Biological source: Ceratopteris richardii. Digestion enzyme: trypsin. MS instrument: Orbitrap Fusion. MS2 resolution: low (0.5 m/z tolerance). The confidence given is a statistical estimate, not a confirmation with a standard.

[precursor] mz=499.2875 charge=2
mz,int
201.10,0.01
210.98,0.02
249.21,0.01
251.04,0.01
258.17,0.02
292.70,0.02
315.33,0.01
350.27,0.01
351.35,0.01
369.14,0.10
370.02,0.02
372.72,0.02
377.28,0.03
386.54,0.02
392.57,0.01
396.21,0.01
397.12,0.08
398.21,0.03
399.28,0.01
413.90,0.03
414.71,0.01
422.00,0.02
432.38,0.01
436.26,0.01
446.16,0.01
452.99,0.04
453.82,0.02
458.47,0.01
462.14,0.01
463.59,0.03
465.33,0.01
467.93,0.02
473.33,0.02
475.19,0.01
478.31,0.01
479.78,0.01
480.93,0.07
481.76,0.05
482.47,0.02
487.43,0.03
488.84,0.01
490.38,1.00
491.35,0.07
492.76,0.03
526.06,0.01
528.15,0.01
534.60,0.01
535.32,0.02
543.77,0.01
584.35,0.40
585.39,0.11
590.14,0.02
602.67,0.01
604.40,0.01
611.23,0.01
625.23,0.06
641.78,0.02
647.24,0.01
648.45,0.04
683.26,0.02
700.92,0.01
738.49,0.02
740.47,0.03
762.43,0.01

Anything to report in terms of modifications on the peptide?
No, none.

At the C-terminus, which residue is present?
Lysine (K).

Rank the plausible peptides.
QEGVPINLK
Match confidence: strong, 95%

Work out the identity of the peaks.
292.70 is y5++, 397.12 is b4-NH3, 398.21 is b4-NH3 M+1, 487.43 is y4, 490.38 is parent-H2O++, 584.35 is y5, 585.39 is y5 M+1, 740.47 is y7

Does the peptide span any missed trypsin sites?
None present.

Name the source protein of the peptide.
Carboxypeptidase (KP509_28G050100, A0A8T2RDB9), residues 260 to 268.